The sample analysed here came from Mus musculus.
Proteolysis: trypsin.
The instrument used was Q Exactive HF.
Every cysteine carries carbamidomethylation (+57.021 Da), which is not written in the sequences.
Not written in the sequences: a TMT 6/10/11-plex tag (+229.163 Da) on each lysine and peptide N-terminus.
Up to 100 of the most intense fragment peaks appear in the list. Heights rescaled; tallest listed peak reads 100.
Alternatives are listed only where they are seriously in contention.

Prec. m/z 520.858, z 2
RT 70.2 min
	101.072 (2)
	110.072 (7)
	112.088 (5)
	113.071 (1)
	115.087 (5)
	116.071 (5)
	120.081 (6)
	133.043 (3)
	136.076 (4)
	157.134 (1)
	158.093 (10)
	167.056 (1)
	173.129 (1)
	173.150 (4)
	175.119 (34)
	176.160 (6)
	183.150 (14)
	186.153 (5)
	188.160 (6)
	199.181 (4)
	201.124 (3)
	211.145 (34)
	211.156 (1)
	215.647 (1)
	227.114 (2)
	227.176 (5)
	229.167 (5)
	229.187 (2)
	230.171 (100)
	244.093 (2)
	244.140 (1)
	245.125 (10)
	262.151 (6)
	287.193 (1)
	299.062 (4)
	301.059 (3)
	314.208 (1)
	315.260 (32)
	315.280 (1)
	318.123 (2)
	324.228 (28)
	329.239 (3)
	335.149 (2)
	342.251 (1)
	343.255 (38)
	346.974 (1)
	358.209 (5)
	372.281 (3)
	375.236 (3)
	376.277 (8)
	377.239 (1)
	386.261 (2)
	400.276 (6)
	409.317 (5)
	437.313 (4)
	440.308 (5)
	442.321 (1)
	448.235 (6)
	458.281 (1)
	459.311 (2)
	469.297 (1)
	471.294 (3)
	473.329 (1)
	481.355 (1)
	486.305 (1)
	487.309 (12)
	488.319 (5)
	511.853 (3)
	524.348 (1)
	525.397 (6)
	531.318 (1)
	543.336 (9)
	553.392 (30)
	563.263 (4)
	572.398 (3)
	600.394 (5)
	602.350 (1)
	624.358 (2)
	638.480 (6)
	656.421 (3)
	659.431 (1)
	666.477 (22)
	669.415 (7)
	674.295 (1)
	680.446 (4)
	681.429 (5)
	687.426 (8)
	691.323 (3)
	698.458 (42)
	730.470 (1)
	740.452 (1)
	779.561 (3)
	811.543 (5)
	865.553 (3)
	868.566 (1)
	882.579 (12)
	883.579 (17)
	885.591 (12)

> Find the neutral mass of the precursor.
1039.701 Da, where the mass equals 2 times (m/z − 1.00728).

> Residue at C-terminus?
Arginine, R.

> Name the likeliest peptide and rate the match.
LPLLLSR (near certain)

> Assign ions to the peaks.
Imm-R-NH3 at 112.088, y1-NH3 at 158.093, y1 at 175.119, intact tag at 230.171, y2-H2O at 244.140, y2-NH3 at 245.125, y2 at 262.151, internal LLS at 314.208, a1 at 315.260, internal PLL at 324.228, b1 at 343.255, y3-NH3 at 358.209, y3 at 375.236, internal PLLL at 437.313, b2 at 440.308, y4-NH3 at 471.294, y4 at 488.319, p-H2O 2+ at 511.853, internal PLLLS at 524.348, a3 at 525.397, b3 at 553.392, a4 at 638.480, b4 at 666.477, y6-H2O at 680.446, y6-NH3 at 681.429, y6 at 698.458, b5 at 779.561
Likely also present: GLSLSALQDLCR [z=3] - y2 at 335.149, b2 at 400.276, y3 at 448.235, b3 at 487.309, y4 at 563.263, b4 at 600.394, b5 at 687.426, y5 at 691.323